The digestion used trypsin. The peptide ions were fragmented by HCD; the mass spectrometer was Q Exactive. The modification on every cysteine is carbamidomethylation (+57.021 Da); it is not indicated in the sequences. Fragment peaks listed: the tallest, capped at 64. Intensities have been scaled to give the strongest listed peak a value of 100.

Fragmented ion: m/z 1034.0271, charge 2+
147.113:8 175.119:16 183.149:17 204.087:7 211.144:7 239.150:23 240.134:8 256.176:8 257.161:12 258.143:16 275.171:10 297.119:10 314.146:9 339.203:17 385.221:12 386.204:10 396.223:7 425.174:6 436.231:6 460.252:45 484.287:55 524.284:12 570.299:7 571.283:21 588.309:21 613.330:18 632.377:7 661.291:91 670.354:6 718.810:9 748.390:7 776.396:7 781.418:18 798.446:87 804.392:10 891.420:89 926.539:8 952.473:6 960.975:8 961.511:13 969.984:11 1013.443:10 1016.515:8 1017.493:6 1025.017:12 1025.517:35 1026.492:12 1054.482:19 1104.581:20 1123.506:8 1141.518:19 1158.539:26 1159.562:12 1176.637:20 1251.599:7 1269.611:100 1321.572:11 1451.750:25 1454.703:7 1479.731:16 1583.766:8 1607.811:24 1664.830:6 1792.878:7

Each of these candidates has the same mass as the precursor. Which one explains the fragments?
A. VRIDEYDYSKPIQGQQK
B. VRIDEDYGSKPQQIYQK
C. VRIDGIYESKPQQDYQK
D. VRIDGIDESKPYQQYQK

Option A: VRIDEYDYSKPIQGQQK.

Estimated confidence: almost certain, 99%
What each peak is:
147.113,y1+
183.149,internal PI-CO
211.144,internal PI
239.150,b2-NH3+
256.176,b2+
257.161,y2-H2O+
258.143,y2-NH3+
275.171,y2+
314.146,internal QGQ
339.203,internal PIQ
385.221,y3-H2O+
386.204,y3-NH3+
396.223,internal PIQG
460.252,y4+
484.287,b4+
524.284,internal PIQGQ
571.283,y5-NH3+
588.309,y5+
613.330,b5+
776.396,b6+
781.418,y7-NH3+
798.446,y7+
891.420,b7+
926.539,y8+
960.975,b16++
1025.017,precursor-H2O++
1025.517,precursor-NH3++
1026.492,a8+
1054.482,b8+
1123.506,b9-H2O+
1141.518,b9+
1176.637,y10+
1251.599,b10-H2O+
1269.611,b10+
1451.750,a12+
1479.731,b12+
1583.766,y13+
1607.811,b13+
1664.830,b14+
1792.878,b15+